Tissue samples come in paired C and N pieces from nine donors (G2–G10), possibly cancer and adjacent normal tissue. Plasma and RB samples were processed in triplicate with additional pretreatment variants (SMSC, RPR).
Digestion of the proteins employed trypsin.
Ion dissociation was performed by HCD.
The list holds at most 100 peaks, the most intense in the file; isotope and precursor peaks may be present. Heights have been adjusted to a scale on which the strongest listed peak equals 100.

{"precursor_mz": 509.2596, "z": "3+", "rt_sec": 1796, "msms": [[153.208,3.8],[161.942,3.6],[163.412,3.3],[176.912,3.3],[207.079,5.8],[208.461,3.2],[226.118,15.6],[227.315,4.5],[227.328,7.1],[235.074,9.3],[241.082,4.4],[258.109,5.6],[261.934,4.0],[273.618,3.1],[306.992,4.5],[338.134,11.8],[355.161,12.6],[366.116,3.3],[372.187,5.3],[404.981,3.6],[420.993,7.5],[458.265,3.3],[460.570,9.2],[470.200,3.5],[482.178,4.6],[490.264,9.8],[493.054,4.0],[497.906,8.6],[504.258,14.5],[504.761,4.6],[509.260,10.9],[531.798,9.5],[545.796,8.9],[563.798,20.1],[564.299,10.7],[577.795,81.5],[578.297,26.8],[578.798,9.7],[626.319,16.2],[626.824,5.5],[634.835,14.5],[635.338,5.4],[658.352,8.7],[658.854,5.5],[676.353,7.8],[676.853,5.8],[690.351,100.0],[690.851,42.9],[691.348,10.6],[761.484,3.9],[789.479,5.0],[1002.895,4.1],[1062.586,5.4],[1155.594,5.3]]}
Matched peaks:
  207.079 a2
  226.118 int PQ
  235.074 b2
  258.109 y2-NH3
  355.161 y3-NH3
  366.116 b3
  372.187 y3
  504.258 b8^2
  504.761 b8^2 isotope
  509.260 precursor^3
  577.795 b9^2
  578.297 b9^2 isotope
  578.798 b9^2 2nd isotope
  626.319 b10^2
  626.824 b10^2 isotope
  690.351 b11^2
  690.851 b11^2 isotope
  691.348 b11^2 2nd isotope
Proposed peptide: M(ox)SMKIRPFFPQQ
Conf.: 95%
PTMs: oxidation on M1; Formula: C69H108N18O17S2; Calculated monoisotopic mass: 1524.7581 Da; Precursor mass error: -0.8 ppm; Share of listed intensity explained: 62%; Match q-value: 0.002